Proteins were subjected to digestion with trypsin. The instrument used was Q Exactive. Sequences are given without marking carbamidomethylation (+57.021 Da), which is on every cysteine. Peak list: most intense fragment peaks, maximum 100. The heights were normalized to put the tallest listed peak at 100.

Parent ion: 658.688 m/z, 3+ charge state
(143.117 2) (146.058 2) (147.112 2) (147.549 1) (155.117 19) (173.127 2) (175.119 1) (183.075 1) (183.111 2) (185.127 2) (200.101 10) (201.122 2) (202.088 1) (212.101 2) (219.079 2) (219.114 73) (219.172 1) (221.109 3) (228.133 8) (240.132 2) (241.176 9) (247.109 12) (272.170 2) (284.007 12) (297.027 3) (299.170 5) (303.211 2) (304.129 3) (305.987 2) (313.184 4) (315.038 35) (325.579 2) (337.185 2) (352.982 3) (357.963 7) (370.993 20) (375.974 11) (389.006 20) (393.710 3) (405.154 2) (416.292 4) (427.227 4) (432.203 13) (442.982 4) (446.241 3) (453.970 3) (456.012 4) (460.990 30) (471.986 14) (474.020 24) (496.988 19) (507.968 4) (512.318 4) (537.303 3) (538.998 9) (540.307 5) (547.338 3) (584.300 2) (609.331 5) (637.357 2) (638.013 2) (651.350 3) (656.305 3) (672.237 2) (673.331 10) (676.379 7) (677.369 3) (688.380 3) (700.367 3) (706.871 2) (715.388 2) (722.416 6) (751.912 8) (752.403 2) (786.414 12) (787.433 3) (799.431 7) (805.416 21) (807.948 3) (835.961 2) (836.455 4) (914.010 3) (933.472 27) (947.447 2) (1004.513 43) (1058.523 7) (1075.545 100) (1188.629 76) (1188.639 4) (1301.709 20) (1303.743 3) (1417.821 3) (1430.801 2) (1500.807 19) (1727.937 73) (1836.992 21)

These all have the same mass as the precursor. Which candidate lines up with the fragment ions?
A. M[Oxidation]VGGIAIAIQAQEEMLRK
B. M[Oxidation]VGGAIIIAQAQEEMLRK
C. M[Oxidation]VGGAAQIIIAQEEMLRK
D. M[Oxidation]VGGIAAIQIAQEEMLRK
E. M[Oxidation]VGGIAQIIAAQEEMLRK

Candidate E: M[Oxidation]VGGIAQIIAAQEEMLRK. Totals of matched b and y ions: 15 for A, 14 for B, 13 for C, 15 for D and 20 for E.

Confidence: 99%
Annotation: y1 (147.112), b2-CH4SO (183.111), internal IA (185.127), internal AQ (200.101), a2 (219.114), internal GGI (228.133), b3-CH4SO (240.132), b2 (247.109), internal GGIA (299.170), y2 (303.211), b3 (304.129), internal IAQ (313.184), y3 (416.292), y4 (547.338), b7-CH4SO (609.331), y11++ (651.350), b7-NH3 (656.305), b7 (673.331), y5 (676.379), y12-NH3++ (706.871), y12++ (715.388), b8-CH4SO (722.416), b8 (786.414), y6 (805.416), y15++ (835.961), y15++ isotope (836.455), y17++ (914.010), y7 (933.472), y8 (1004.513), y9-NH3 (1058.523), y9 (1075.545), y10 (1188.639), y11 (1301.709), y13 (1500.807), y16 (1727.937)